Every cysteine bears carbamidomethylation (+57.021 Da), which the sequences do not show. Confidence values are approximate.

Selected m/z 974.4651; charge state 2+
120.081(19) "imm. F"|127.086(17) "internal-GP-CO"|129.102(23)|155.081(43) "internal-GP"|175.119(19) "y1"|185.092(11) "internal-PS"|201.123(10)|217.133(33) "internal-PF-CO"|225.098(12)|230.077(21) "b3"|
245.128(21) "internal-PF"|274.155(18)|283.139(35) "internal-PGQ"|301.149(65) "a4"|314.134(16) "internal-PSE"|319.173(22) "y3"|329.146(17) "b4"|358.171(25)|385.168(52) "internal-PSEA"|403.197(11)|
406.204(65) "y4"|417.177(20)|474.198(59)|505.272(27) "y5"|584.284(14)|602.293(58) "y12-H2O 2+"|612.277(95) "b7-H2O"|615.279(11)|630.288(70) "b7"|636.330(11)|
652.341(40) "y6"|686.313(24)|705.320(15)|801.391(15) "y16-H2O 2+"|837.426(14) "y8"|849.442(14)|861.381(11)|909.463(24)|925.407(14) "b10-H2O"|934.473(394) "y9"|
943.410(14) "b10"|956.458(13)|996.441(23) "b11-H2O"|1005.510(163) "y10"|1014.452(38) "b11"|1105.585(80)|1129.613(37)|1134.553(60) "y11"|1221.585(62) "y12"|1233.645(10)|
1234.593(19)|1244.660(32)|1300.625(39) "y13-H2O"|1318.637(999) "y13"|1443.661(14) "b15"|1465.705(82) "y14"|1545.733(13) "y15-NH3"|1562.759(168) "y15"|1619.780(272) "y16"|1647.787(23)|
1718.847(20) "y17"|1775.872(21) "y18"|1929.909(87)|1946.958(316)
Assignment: GDGVGPFPSEAPGQFVSGSR (prob. 99%)
Mods: none | Calculated monoisotopic mass: 1946.9123 Da | Precursor mass error: +1.7 ppm | Matched intensity: 78% | Bonds covered: 16 of 19 | Neutral mass: 1946.916 Da | Residues the ladder does not order: G1-D2, G13-Q14, G18-S19

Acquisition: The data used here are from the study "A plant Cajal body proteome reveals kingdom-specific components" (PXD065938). The material is from Nicotiana benthamiana. Sample conditions: material: leaf nuclear fractions and isolated Cajal bodies; extract: fluorescence-activated sorted nuclei and particles, crosslink reversed; method: label-free, Orbitrap Exploris 480, top20 HCD; pooled peak list. Cleaved with trypsin. Note that fragments of known charge are reported as if singly charged.